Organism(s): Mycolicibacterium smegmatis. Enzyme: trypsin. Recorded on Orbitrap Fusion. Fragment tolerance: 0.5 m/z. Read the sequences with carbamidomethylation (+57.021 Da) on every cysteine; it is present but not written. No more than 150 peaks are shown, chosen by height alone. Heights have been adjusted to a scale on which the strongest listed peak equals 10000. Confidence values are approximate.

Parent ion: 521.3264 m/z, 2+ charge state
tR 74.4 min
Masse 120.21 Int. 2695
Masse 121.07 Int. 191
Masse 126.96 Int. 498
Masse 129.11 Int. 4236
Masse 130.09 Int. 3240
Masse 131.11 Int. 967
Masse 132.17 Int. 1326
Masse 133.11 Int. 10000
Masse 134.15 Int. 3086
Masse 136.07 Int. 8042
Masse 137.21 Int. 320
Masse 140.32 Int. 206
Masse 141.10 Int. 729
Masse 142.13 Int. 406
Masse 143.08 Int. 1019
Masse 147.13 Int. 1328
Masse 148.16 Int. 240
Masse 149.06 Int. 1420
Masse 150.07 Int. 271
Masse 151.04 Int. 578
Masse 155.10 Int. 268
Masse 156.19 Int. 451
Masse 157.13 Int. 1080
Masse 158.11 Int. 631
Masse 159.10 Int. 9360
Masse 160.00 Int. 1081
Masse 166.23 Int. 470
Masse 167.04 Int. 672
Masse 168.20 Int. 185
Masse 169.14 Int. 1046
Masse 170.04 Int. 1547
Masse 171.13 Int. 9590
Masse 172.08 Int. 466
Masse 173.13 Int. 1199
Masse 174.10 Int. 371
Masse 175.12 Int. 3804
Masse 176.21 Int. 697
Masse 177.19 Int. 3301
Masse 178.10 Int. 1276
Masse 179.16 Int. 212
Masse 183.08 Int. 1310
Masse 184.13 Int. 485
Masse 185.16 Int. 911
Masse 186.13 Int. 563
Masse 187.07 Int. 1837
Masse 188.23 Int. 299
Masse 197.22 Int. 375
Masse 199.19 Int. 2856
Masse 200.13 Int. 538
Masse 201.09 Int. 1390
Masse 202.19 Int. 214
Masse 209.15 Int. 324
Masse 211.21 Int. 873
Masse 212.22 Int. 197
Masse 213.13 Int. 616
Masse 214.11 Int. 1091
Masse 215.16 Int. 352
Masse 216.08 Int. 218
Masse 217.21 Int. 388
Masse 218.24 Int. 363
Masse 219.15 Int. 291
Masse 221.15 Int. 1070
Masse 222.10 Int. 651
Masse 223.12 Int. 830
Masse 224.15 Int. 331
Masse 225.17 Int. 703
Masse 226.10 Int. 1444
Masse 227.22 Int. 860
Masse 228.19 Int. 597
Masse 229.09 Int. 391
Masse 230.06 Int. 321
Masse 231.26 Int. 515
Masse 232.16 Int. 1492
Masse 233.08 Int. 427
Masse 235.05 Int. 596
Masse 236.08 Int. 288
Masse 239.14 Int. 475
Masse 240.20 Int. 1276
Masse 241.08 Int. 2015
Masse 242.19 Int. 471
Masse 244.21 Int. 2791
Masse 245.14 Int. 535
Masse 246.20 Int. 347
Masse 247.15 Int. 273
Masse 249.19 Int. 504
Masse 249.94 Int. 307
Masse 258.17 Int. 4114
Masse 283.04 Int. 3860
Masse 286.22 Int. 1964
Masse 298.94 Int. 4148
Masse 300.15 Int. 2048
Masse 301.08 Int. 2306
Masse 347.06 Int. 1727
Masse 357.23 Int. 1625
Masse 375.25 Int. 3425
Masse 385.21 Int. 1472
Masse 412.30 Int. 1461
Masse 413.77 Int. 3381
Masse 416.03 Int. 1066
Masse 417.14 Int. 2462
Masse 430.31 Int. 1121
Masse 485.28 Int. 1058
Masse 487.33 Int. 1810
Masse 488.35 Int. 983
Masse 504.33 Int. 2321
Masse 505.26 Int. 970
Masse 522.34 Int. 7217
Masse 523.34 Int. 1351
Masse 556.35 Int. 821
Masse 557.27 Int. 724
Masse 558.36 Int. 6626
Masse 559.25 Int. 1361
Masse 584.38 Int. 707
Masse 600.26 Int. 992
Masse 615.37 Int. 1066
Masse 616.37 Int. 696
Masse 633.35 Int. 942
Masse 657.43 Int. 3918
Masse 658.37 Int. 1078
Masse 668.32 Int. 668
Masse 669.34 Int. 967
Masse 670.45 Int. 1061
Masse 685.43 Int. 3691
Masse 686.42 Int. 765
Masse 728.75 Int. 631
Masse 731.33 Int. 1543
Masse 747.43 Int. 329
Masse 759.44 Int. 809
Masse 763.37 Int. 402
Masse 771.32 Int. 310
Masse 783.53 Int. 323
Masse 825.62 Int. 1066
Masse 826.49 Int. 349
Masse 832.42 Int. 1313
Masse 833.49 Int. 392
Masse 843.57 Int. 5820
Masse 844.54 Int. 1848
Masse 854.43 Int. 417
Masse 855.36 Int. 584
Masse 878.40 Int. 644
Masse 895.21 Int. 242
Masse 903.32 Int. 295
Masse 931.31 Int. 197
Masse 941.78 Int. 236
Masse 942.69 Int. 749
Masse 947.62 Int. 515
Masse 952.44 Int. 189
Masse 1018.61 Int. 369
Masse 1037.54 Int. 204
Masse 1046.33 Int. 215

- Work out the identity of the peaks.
  147.13: y1 +K, 430.31: y4 +GLL, 487.33: y5 +G, 244.21: y5^2+, 558.36: y6 +A, 657.43: y7 +V, 843.57: y8 +W, 942.69: y9 +V, 199.19: b2 +VV, 385.21: b3 +W, 669.34: b7, 129.11: y1-H2O, 412.30: y4-H2O, 171.13: a2, 357.23: a3, 159.10: immonium W, 559.25: y6 isotope, 658.37: y7 isotope, 844.54: y8 isotope

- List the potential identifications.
  VVWVAGGLLK
Match confidence: 99%

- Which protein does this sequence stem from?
  UDP-N-acetylmuramoylalanine--D-glutamate ligase (murD, A0R018), residues 354 to 363.